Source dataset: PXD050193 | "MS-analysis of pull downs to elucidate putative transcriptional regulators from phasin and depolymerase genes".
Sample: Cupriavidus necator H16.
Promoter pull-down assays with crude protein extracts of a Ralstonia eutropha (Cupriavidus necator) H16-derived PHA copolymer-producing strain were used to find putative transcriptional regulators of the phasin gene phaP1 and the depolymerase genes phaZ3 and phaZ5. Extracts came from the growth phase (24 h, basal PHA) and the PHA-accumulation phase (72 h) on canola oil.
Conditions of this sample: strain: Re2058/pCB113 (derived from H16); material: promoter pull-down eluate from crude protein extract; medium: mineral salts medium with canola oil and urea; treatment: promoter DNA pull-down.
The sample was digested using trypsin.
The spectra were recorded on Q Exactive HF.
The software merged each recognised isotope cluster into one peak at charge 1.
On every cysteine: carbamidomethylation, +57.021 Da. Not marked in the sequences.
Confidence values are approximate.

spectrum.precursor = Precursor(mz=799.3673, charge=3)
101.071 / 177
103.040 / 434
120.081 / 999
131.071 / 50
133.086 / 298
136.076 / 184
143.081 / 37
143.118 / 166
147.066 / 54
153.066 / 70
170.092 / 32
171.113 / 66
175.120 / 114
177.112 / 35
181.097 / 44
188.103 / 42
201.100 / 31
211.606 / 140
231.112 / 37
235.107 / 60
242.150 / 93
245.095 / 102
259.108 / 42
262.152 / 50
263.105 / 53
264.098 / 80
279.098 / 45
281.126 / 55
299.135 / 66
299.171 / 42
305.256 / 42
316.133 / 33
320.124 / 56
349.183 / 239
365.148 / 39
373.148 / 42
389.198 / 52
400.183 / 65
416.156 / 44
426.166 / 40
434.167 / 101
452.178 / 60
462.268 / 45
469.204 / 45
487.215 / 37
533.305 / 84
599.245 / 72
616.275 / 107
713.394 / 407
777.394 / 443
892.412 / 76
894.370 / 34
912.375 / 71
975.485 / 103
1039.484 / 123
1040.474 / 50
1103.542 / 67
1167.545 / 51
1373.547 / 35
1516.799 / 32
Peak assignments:
175.120  y1
262.152  y2
349.183  y3
462.268  y4
533.305  y5
777.394  y7
389.198  y7^2+
892.412  y8
1039.484  y9
1167.545  y10
299.135  b2
400.183  b3
487.215  b4
912.375  b7
713.394  y7-64
975.485  y9-64
1103.542  y10-64
1040.474  y18-18^2+
281.126  b2-18
469.204  b4-18
616.275  b5-18
894.370  b7-18
143.081  a1
143.118  GL-28 internal
171.113  GL internal
235.107  SF internal
242.150  LQ internal
245.095  PM(+15.99) internal
263.105  DF internal
279.098  YD internal
299.171  GLQ internal
316.133  PM(+15.99)A internal
320.124  DFG internal
426.166  FYD internal
101.071  Imm-Q
120.081  Imm-F
136.076  Imm-Y
ID: (+42.01)-QQTSFYDFGLQFDPM(+15.99)AISSR - high, 90%
Modified residues: acetylation on the N-terminus and oxidation on M15
Mass error: +0.4 ppm
Explained intensity: 71%
Precursor neutral mass: 2395.080 Da
Order not shown by the fragments: Q1-Q2, F5-D7, F8-L10, P14-M15